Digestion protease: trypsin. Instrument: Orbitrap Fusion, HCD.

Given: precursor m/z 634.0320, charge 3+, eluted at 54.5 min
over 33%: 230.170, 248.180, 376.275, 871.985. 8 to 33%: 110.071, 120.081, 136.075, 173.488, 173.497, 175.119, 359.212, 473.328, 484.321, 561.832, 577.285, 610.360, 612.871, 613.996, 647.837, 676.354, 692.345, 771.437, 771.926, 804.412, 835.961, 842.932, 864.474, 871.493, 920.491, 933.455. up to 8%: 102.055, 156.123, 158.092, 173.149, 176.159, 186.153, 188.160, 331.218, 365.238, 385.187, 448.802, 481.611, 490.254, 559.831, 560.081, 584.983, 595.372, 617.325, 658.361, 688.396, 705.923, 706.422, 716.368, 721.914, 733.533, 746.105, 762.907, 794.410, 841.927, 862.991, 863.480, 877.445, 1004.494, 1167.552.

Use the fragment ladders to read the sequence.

The uncharged mass of the precursor at m/z 634.0320 (3+) is 1899.074 Da.

b ions read from the N-terminal end; the starting point is a proton (1.007):
b1 359.212: +358.205 = E with the terminal +229.16
b2 490.254: +131.042 = M
b3 577.285: +87.031 = S
b4 676.354: +99.069 = V
b5 804.412: +128.058 = Q
b6 933.455: +129.043 = E
b7 1004.494: +71.039 = A
b8 1167.552: +163.058 = Y
What remains between the final b ion and the whole peptide (MH+, less water)? 714.52 = maybe K(+229.16) + K(+229.16)

From these steps alone: (+229.16)-EMSVQEAY(714.52 Da).

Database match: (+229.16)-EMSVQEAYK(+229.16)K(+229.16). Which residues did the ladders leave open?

The gap of 714.52 is K(+229.16)K(+229.16), calculated 714.516.
Calculated mass 1899.074 Da; observed 1899.074 Da.

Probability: 0.99
Interpreted peaks:
imm. E	102.055
imm. Y	136.075
intact tag	230.170
a1	331.218
b1	359.212
y1	376.275
y3^2	448.802
y4^2	484.321
b2	490.254
b3	577.285
y6^2	612.871
b4	676.354
y8^2	705.923
y8^2 M+1	706.422
y2	733.533
b9^2	762.907
y9^2	771.437
b5	804.412
b6	933.455
b7	1004.494
b8	1167.552